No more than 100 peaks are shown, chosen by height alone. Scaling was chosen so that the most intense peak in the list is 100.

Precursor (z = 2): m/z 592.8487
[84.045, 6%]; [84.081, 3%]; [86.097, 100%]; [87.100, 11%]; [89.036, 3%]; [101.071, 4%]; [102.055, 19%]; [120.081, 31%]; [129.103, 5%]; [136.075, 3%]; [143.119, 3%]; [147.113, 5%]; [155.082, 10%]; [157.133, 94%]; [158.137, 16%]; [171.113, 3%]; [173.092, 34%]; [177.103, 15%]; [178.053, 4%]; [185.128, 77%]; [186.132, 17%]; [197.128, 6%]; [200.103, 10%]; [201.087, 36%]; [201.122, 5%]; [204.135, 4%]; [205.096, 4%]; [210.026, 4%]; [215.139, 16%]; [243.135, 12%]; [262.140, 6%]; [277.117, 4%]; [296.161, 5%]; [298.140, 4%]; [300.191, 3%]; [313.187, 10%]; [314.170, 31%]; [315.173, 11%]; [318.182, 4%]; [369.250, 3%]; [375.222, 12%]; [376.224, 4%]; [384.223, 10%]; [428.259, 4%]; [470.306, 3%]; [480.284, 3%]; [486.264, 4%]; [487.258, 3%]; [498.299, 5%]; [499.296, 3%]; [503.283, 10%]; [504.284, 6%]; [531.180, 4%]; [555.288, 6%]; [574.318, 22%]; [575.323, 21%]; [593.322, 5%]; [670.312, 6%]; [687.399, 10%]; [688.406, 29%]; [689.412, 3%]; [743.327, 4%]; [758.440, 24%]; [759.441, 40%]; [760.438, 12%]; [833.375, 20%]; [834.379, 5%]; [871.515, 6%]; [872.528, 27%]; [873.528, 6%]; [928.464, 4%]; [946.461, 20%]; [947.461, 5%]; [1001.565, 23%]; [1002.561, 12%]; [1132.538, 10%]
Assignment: ALELALAQIDK
Probability correct: 0.99
Modified residues: none | Molecular formula: C53H93N13O17 | Intensity explained: 56% | Bonds covered: 9 of 10 | From protein: Protein RecA (recA, A0A9R0U7P0) | Taxon: Amycolatopsis mediterranei | Precursor neutral mass: 1183.683 Da | Stretches of unproven order: A1-L2
Identified fragments:
147.113 → y1 +K
262.140 → y2 +D
375.222 → y3 +I
503.283 → y4 +Q
574.318 → y5 +A
687.399 → y6 +L
758.440 → y7 +A
871.515 → y8 +L
185.128 → b2 +AL
314.170 → b3 +E
498.299 → b5 +LA
129.103 → y1-H2O
486.264 → y4-NH3
296.161 → b3-H2O
480.284 → b5-H2O
157.133 → a2
200.103 → AQ internal
215.139 → LE-CO internal
243.135 → LE internal
313.187 → LAQ internal
369.250 → LALA internal
384.223 → ALAQ internal
84.045 → Imm-E-H2O
84.081 → Imm-K-NH3
86.097 → Imm-L/I
101.071 → Imm-Q
102.055 → Imm-E
87.100 → Imm-L/I iso1
158.137 → a2 iso1
186.132 → b2 iso1
315.173 → b3 iso1
376.224 → y3 iso1
504.284 → y4 iso1
Probably mixed in: AEIGFESVLYDDHVGK, charge 3, m/z 593.63; its peaks: b2 201.087, y2 204.135, y5 555.288, y6 670.312, y7 833.375, y8 946.461

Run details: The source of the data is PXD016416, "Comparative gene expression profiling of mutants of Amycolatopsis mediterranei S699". Sample organism: Amycolatopsis mediterranei S699. Conditions of this sample: material: cells. Digestion was done with trypsin. Instrument: Q Exactive.